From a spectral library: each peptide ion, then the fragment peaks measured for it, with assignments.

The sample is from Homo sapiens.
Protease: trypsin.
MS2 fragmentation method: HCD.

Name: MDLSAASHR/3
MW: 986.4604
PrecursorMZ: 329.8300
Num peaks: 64
110.073 26 immonium H
114.093 99
129.104 19
131.083 60
141.104 16
149.025 41
156.594 26 y2++
158.094 13 y1-NH3
159.078 53
173.130 32
174.060 39
174.994 62
175.121 126 y1
176.991 45
183.115 37
196.968 27
199.060 20
200.111 42 y3++
201.071 55
201.125 450
213.995 64
219.082 44 a2
223.066 38
225.100 23
229.120 87
232.005 39
235.629 39 y4++
242.002 30
247.077 65 b2
250.989 56
252.999 14
254.152 18
255.021 16
256.006 111
266.001 39
271.149 41 y5++
273.031 41
274.016 80
284.012 999
295.154 20 y2-NH3
298.142 49 int DLS-H2O
305.659 18 y6-H2O++
312.182 73 y2
313.027 222
314.162 18
314.664 92 y6++
316.153 22 int DLS
369.180 19
371.206 22 y7++
381.203 14 y3-H2O
382.187 16 y3-NH3
399.214 241 y3
428.720 29 y8++
445.178 25
452.234 19
453.226 14 y4-NH3
470.251 292 y4
488.221 15
516.215 37
541.289 227 y5
610.314 42 y6-H2O
611.300 35 y6-NH3
628.322 494 y6
638.310 16
Confidence: firm

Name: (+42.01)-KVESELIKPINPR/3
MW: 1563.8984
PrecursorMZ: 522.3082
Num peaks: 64
108.954 24
110.072 40
120.081 45
125.107 34
126.092 158
129.103 697
130.088 25
136.076 88
143.116 25 a1
147.113 53
152.567 24
154.082 26
171.113 60 b1
178.087 95
183.149 52
223.984 24
242.185 69 a2
252.388 26
255.145 37 y2-NH3
270.227 24
272.174 60 y2
294.425 26
298.679 180 y5++
322.542 26
325.192 29
328.105 27
330.165 27 int SEL
346.124 42 int ESE
362.730 72 y6++
368.392 24
382.833 25
386.211 40 y3
429.245 30
459.208 43 int ESEL
471.230 25
499.300 60 y4
502.300 25
516.637 47 prec-NH3+++
516.971 81 prec-NH3+++ M+1
551.218 27
584.857 28
596.353 999 y5
598.275 94 b5-NH3
615.293 106 b5
648.368 154 y11++
648.879 43
662.745 25
682.851 29
689.853 28
697.909 66 y12++
698.403 115
700.390 37 a6
709.356 29
710.360 38 b6-H2O
711.359 119 b6-NH3
724.446 263 y6
725.435 42
728.386 152 b6
837.535 86 y7
838.549 36
953.747 24
1048.669 29
1151.599 27
1179.788 28
Confidence: firm

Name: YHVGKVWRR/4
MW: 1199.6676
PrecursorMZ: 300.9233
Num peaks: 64
110.064 18
110.072 497 immonium H
110.079 19
112.088 50 immonium R-NH3
119.050 141
129.103 240
136.076 999 immonium Y
138.067 22
147.045 23
164.119 37
166.062 44
175.120 242 y1
186.125 49 int GK
209.140 244 int HV-CO
209.159 17
228.114 58
237.135 147 int HV
242.126 15
243.152 21
259.154 215 y3++
260.409 23
267.835 17 y6+++
271.999 20
273.136 51 a2
276.147 37
282.052 16
283.051 20
284.104 103
285.195 15 int VGK
296.668 189 prec-NH3++++
296.920 168 prec-NH3++++ M+1
308.689 586 y4++
313.681 61
314.190 40
322.153 61
340.539 16
340.868 114
343.190 55 int WR
346.543 964 y8+++
355.176 70
361.201 40
364.222 39 y5-NH3++
372.736 102 y5++
392.733 104 y6-NH3++
395.223 71
400.198 65 b3
401.247 663 y6++
407.245 17
432.254 37
440.195 71
441.260 17
442.268 113 y7-NH3++
450.781 526 y7++
457.218 22 b4
457.274 19
460.268 45
500.276 140 y3-NH3
517.302 57 y3
568.289 20 b5-NH3
599.348 62 y4-NH3
616.374 23 y4
627.374 15
645.389 47
744.463 17 y5
Confidence: good

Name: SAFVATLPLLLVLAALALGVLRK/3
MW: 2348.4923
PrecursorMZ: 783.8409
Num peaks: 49
116.370 36
120.081 999 immonium F
125.790 28
131.082 86 a2
133.086 84
134.994 70
145.032 98
159.078 80 b2
177.113 71
183.150 72 int LP-CO
189.096 42
190.276 37
192.999 49
211.145 223 int LP
213.993 41
219.150 272 int FV-CO
247.146 66 int FV
261.124 253
284.010 309
295.832 47
305.992 267
306.146 741 b3
313.025 358
313.970 53
324.229 344 int LPL
335.008 93
337.024 71
377.224 61
387.201 72 b4-H2O
405.214 102 b4
409.321 71
437.317 102
448.944 92
471.211 121
471.956 105
508.965 111
572.390 281 y5
719.469 70
756.511 218 y7
831.073 236
831.561 92
869.599 127 y8
940.641 241 y9
941.628 89
973.149 82 y19++
1011.667 477 y10
1124.753 304 y11
1223.819 252 y12
1336.918 84 y13
Confidence: firm